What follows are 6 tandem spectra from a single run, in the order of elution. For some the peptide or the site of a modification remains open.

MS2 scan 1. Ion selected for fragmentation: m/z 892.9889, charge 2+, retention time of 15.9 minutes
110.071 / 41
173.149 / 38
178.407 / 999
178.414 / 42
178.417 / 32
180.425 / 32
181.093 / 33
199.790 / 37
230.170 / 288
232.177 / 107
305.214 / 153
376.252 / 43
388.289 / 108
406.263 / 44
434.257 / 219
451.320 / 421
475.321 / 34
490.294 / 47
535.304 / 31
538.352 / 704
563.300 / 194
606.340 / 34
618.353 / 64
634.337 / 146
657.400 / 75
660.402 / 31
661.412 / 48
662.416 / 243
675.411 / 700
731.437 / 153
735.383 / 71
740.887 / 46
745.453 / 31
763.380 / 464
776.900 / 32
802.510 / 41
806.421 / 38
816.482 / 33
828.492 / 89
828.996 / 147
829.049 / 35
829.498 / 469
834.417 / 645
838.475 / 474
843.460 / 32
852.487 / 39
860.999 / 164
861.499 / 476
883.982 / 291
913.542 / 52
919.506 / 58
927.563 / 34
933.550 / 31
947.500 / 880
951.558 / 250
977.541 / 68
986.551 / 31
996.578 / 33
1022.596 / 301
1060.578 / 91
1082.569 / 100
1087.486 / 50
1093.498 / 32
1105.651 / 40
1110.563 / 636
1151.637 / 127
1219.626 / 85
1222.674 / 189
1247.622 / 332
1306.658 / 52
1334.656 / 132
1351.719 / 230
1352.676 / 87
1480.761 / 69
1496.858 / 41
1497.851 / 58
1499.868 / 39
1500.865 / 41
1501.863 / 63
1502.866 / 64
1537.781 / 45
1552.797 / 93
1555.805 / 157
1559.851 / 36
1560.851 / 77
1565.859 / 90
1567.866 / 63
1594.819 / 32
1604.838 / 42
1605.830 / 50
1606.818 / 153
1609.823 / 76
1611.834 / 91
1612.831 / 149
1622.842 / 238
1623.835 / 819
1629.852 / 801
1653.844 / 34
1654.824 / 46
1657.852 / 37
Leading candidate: [+304.2071]-EEAEALYHSK[+304.2071]
P(correct): 99%
Alternative assignments: none close
Modified residues: a TMTpro tag on the N-terminus and a TMTpro tag on K10
Chemical formula: C67[13C]14H127N15[15N]4O25
Calculated monoisotopic mass: 1783.9602 Da
Precursor mass error: +1.7 ppm
Taxon: Homo sapiens
Matched peaks:
451.320: y1
538.352: y2
675.411: y3
838.475: y4
951.558: y5
1022.596: y6
1151.637: y7
1222.674: y8
1351.719: y9
434.257: b1
563.300: b2
634.337: b3
763.380: b4
834.417: b5
947.500: b6
1110.563: b7
1247.622: b8
1334.656: b9
657.400: y3-H2O
933.550: y5-H2O
406.263: a1
535.304: a2
606.340: a3
735.383: a4
806.421: a5
919.506: a6
1082.569: a7
1219.626: a8
1306.658: a9
883.982: p-H2O 2+
110.071: immonium H
305.214: whole tag

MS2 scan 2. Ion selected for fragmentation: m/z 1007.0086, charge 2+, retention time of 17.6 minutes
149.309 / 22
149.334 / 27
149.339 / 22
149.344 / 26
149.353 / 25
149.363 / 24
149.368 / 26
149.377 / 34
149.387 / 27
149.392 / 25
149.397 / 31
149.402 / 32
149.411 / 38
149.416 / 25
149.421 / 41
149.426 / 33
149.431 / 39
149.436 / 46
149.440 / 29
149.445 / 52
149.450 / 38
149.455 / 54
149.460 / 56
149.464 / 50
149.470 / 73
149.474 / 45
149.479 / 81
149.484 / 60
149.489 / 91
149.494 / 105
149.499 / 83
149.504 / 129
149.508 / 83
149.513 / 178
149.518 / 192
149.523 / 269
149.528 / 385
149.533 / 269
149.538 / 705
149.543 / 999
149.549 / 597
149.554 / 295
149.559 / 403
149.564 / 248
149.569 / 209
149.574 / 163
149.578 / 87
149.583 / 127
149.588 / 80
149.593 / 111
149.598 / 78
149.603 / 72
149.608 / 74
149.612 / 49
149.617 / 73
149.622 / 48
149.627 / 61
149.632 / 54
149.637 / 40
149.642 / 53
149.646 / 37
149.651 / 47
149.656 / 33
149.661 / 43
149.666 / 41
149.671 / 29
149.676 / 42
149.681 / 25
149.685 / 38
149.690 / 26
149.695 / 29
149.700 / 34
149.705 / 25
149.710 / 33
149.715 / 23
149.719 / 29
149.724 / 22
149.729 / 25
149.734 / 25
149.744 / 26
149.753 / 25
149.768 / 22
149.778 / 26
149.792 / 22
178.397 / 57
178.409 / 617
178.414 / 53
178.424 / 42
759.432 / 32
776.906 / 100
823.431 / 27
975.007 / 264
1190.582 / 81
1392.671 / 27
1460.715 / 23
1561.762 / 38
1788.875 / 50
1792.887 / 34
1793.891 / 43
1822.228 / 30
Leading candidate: [+304.2071]-M[+15.9949]TAAQPSETTVGNMVR
P(correct): 60%
Alternative assignments: none close
Matched peaks:
1190.582: y11
1460.715: y14
1561.762: y15
823.431: b5
759.432: b5-CH4SO
975.007: p-CH4SO 2+

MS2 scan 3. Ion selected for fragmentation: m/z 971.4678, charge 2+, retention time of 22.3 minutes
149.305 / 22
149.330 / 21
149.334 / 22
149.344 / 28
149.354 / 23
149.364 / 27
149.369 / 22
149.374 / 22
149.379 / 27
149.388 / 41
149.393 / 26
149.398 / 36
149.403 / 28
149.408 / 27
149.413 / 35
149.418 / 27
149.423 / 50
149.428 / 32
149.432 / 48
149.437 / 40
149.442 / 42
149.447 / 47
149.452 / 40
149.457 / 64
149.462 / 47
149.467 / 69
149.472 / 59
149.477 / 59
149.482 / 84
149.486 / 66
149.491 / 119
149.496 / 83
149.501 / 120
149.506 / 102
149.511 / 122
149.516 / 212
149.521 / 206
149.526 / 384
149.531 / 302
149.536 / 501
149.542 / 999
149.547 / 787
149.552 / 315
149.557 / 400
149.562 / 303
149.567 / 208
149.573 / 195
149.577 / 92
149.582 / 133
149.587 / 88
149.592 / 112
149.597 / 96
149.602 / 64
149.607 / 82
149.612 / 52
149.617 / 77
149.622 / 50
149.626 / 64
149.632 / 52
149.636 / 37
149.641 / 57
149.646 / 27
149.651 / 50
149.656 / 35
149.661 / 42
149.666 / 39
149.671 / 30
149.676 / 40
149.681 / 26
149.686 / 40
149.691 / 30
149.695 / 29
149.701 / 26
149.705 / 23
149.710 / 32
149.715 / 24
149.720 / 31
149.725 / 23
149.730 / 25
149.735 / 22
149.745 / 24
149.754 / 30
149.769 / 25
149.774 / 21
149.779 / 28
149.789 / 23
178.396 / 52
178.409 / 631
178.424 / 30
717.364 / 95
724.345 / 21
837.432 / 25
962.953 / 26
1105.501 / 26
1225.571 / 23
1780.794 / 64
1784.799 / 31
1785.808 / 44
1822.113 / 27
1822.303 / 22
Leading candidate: [+304.2071]-C[+57.0215]QMIC[+57.0215]IDQQTGQR
P(correct): 85%
Alternative assignments: none close
Modified residues: a TMTpro tag on the N-terminus, carbamidomethylation on C1 and carbamidomethylation on C5
Chemical formula: C71[13C]7H133N23[15N]2O26S3
Calculated monoisotopic mass: 1940.9191 Da
Precursor mass error: +1.0 ppm
Taxon: Homo sapiens
Matched peaks:
717.364: y6
1105.501: y9
724.345: b3
837.432: b4
1225.571: b7
962.953: p-NH3 2+

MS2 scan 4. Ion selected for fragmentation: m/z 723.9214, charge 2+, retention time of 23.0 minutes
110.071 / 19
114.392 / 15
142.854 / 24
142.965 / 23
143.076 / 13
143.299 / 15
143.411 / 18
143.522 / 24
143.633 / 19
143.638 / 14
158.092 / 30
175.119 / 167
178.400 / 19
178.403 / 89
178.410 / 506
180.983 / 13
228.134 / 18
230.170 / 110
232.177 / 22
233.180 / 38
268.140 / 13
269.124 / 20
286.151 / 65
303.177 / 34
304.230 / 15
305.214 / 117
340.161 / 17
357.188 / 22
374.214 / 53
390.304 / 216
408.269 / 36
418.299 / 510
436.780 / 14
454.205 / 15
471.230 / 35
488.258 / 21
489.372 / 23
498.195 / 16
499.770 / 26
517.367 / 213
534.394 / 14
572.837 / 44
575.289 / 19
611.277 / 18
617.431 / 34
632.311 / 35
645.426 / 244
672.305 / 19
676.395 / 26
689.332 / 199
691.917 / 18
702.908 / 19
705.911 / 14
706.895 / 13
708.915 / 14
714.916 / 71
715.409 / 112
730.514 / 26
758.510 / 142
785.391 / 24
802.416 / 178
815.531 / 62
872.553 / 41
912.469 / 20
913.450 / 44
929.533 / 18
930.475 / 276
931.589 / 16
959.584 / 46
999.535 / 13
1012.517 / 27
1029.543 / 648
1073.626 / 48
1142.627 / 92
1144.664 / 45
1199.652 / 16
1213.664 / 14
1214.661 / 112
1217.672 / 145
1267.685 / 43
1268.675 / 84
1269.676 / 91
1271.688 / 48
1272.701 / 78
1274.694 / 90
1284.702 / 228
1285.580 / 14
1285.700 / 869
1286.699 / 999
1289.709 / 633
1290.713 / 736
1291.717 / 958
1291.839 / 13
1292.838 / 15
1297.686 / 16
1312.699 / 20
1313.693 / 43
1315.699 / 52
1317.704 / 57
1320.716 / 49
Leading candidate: [+304.2071]-IVQLGGSNAQR
P(correct): 99%
Alternative assignments: none close
Modified residues: a TMTpro tag on the N-terminus
Chemical formula: C55[13C]7H108N18[15N]2O19
Calculated monoisotopic mass: 1445.8275 Da
Precursor mass error: +0.5 ppm
Taxon: Homo sapiens
Matched peaks:
175.119: y1
303.177: y2
374.214: y3
488.258: y4
575.289: y5
632.311: y6
689.332: y7
802.416: y8
930.475: y9
1029.543: y10
418.299: b1
517.367: b2
645.426: b3
758.510: b4
815.531: b5
872.553: b6
959.584: b7
1073.626: b8
1144.664: b9
158.092: y1-NH3
286.151: y2-NH3
357.188: y3-NH3
471.230: y4-NH3
672.305: y7-NH3
785.391: y8-NH3
912.469: y9-H2O
913.450: y9-NH3
1012.517: y10-NH3
390.304: a1
489.372: a2
617.431: a3
730.514: a4
931.589: a7
714.916: p-H2O 2+
715.409: p-NH3 2+
228.134: internal LGG
305.214: whole tag

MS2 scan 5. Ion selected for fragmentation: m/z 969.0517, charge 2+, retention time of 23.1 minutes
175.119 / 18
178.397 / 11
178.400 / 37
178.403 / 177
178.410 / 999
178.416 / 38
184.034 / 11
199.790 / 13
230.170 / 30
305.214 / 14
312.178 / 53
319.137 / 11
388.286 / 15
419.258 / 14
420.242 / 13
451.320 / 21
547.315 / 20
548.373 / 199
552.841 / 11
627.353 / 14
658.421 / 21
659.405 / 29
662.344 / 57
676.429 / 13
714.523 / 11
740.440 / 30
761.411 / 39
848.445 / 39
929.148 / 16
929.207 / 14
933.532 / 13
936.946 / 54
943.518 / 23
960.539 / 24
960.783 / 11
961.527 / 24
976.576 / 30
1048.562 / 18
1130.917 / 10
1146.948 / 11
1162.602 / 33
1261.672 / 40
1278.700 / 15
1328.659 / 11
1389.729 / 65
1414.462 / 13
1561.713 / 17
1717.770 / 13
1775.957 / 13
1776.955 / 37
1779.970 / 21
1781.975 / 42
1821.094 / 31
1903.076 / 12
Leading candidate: [+304.2071]-NQDVSISNVQPK[+304.2071]
P(correct): 99%
Alternative assignments: none close
Modified residues: a TMTpro tag on the N-terminus and a TMTpro tag on K12
Chemical formula: C71[13C]14H143N19[15N]4O27
Calculated monoisotopic mass: 1936.0875 Da
Precursor mass error: +0.7 ppm
Taxon: Homo sapiens
Matched peaks:
451.320: y1
548.373: y2
676.429: y3
976.576: y6
419.258: b1
547.315: b2
662.344: b3
761.411: b4
848.445: b5
961.527: b6
1048.562: b7
1162.602: b8
1261.672: b9
1389.729: b10
658.421: y3-H2O
659.405: y3-NH3
943.518: b6-H2O
933.532: a6
960.539: p-NH3 2+
305.214: whole tag

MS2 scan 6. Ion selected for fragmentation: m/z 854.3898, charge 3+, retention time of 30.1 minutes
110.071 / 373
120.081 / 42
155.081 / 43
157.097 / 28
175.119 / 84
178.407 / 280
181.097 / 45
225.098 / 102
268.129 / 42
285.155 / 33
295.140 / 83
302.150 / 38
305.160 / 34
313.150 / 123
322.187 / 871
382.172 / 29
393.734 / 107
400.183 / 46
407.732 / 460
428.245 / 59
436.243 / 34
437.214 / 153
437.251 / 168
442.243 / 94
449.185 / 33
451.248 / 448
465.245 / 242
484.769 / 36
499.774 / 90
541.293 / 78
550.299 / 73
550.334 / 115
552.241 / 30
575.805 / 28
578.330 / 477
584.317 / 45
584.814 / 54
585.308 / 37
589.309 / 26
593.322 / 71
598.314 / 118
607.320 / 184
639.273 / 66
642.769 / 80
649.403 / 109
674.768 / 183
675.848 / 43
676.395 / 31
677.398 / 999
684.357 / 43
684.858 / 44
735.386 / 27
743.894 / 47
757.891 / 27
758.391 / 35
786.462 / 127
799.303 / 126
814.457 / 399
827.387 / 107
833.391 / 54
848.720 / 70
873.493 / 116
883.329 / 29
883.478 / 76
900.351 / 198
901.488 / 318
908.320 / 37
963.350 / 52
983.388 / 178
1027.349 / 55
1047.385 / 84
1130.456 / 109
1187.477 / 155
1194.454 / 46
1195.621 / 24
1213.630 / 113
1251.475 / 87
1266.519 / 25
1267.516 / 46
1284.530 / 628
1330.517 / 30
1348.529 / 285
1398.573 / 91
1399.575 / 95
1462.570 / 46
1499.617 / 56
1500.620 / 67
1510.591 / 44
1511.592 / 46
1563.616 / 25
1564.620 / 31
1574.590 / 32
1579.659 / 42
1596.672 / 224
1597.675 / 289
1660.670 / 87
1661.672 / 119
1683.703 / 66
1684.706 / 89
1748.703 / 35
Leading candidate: [+304.2071]-C[+57.0215]IVHSPTNPGFM[+15.9949]TC[+57.0215]SDDFR
P(correct): 99%
Alternative assignments: none close
Modified residues: a TMTpro tag on the N-terminus, carbamidomethylation on C1, oxidation on M12 and carbamidomethylation on C14
Chemical formula: C102[13C]7H166N28[15N]2O35S3
Calculated monoisotopic mass: 2560.1470 Da
Precursor mass error: +0.2 ppm
Taxon: Homo sapiens
Matched peaks:
175.119: y1
322.187: y2
437.214: y3
552.241: y4
639.273: y5
799.303: y6
900.351: y7
1047.385: y8
1194.454: y9
1251.475: y10
1348.529: y11
674.768: y11 2+
1462.570: y12
1563.616: y13
1660.670: y14
465.245: b1
578.330: b2
677.398: b3
814.457: b4
407.732: b4 2+
901.488: b5
451.248: b5 2+
499.774: b6 2+
550.299: b7 2+
1213.630: b8
607.320: b8 2+
684.357: b10 2+
757.891: b11 2+
305.160: y2-NH3
883.329: y7-NH3
983.388: y8-CH4SO
1130.456: y9-CH4SO
1187.477: y10-CH4SO
1284.530: y11-CH4SO
1330.517: y11-H2O
642.769: y11-CH4SO 2+
1398.573: y12-CH4SO
1499.617: y13-CH4SO
1596.672: y14-CH4SO
1683.703: y15-CH4SO
883.478: b5-H2O
442.243: b5-H2O 2+
541.293: b7-H2O 2+
1195.621: b8-H2O
598.314: b8-H2O 2+
675.848: b10-NH3 2+
437.251: a1
550.334: a2
649.403: a3
786.462: a4
873.493: a5
848.720: p-NH3 3+
155.081: internal PG
225.098: internal HS
295.140: internal PTN-H2O
302.150: internal PGF
313.150: internal PTN
400.183: internal SPTN
449.185: internal PGFM[+15.9949]
110.071: immonium H
120.081: immonium F
684.858: b10 2+ 13C
758.391: b11 2+ 13C
1399.575: y12-CH4SO 13C
1500.620: y13-CH4SO 13C
1564.620: y13 13C
1597.675: y14-CH4SO 13C
1661.672: y14 13C
1684.706: y15-CH4SO 13C

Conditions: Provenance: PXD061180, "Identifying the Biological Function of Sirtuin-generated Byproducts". Taxonomy: Homo sapiens. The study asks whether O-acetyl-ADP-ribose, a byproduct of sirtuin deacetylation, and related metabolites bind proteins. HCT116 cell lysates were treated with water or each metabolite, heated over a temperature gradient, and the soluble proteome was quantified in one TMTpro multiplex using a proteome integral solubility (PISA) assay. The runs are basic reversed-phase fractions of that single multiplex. HCT116 NP-40 lysates treated 30 min with 1 mM metabolite or water, heated 48-58 °C, soluble fraction pooled, SP3 trypsin/LysC digestion, TMTpro labelling, basic RP fractionation (12 fractions), nanoLC-MS/MS on Orbitrap Fusion Lumos, HCD MS2. Experimental condition: strain: HCT116; material: cell lysate; extract: soluble fraction after 48-58 °C heat gradient; multiplexed treatments: water control, O-acetyl-ADP-ribose, ADP-ribose, nicotinamide, NAD, AMP (1 mM each). The proteins had been digested by trypsin. Acquired on Orbitrap Fusion Lumos with HCD.